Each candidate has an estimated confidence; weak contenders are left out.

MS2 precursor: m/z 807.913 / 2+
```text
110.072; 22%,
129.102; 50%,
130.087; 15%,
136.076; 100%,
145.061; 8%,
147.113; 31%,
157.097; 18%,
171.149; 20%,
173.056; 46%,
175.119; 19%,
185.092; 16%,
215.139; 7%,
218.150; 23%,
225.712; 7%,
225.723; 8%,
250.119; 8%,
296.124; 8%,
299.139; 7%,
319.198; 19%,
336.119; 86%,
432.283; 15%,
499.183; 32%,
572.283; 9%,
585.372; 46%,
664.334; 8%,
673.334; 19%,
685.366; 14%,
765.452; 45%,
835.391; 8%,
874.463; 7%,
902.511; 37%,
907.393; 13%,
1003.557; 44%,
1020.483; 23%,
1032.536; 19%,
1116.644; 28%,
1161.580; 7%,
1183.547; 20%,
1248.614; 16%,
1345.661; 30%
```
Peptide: [Carbamyl]-EYYLTHGLYLTAK
Probability correct: 0.90
Modifications: carbamylation on the N-terminus | Formula: C76H111N17O22 | Theoretical neutral mass: 1613.8090 Da | Intensity explained: 69% | Bond coverage: 12 of 12 | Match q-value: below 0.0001 | Protein match: GPI-anchor transamidase component PIGU (Pigu, Q8K358) | Location: 412-424 | Organism: Mus musculus | Order taken from the database: none
Peak assignments: {"147.11": "y1 +K", "218.15": "y2 +A", "319.20": "y3 +T", "432.28": "y4 +L", "765.45": "y7 +GLY", "902.51": "y8 +H", "1003.56": "y9 +T", "1116.64": "y10 +L", "173.06": "b1 +[Carbamyl]-E", "336.12": "b2 +Y", "499.18": "b3 +Y", "907.39": "b7", "1020.48": "b8 +L", "1183.55": "b9 +Y", "129.10": "y1-H2O", "130.09": "y1-NH3", "145.06": "a1", "215.14": "internal LT", "110.07": "Imm-H", "136.08": "Imm-Y"}

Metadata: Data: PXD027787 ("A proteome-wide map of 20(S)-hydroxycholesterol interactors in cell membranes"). Sample from Mus musculus. Biotinylated probe pulldowns from NIH3T3 cell lysates; on-bead reduction, alkylation and trypsin digestion; C18 stage-tip desalting; TMT6/TMT10 labelling or label-free; Orbitrap Eclipse with real-time search and Q Exactive HF. Sample details: strain: NIH3T3; material: cell lysate; extract: biotinylated 20(S)-hydroxycholesterol probe pulldown. The protein sample was treated with trypsin for digestion. Fragmentation method: HCD.